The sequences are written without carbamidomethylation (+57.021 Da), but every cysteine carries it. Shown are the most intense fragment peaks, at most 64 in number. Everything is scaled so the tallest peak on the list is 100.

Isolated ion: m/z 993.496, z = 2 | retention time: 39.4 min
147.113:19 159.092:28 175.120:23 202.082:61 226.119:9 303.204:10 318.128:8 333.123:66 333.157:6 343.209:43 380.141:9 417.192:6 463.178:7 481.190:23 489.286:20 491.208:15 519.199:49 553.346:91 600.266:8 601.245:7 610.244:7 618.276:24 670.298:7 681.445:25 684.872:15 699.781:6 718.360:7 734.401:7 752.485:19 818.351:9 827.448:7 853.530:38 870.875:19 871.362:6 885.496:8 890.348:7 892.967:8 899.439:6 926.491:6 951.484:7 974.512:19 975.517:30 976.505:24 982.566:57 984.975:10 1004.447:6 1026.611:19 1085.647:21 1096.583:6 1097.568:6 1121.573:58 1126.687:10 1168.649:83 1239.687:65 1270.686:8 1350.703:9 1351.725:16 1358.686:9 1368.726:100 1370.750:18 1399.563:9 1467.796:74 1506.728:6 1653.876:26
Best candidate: SNMWVEAWETAKPIPAR
Conf.: 99%
Monoisotopic mass: 1984.9829 Da | Protein's organism: Homo sapiens | Residues whose order the peaks leave open: S1-N2, P13-I14, P15-A16
Assigned peaks:
| m/z | ion |
|---|---|
| 1368.726 | y_12+ |
| 553.346 | y_5+ |
| 1168.649 | y_10+ |
| 1467.796 | y_13+ |
| 333.123 | b_3+ |
| 1239.687 | y_11+ |
| 202.082 | b_2+ |
| 982.566 | y_9+ |
| 519.199 | b_4+ |
| 343.209 | y_3+ |
| 853.530 | y_8+ |
| 159.092 | imm W |
| 1653.876 | y_14+ |
| 681.445 | y_6+ |
| 618.276 | b_5+ |
| 175.120 | y_1+ |
| 752.485 | y_7+ |
| 1351.725 | y_12-NH3+ |
| 684.872 | y_12++ |
| 491.208 | a_4+ |
| 984.975 | parent-NH3++ |
| 1350.703 | y_12-H2O+ |
| 818.351 | b_7+ |
| 892.967 | y_15++ |
| 600.266 | b_5-H2O+ |
| 318.128 | internal-MW |
| 601.245 | b_5-NH3+ |
| 827.448 | y_14++ |
| 734.401 | y_13++ |
| 1004.447 | b_8+ |

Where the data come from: Species of origin: Homo sapiens. Frag. method: HCD.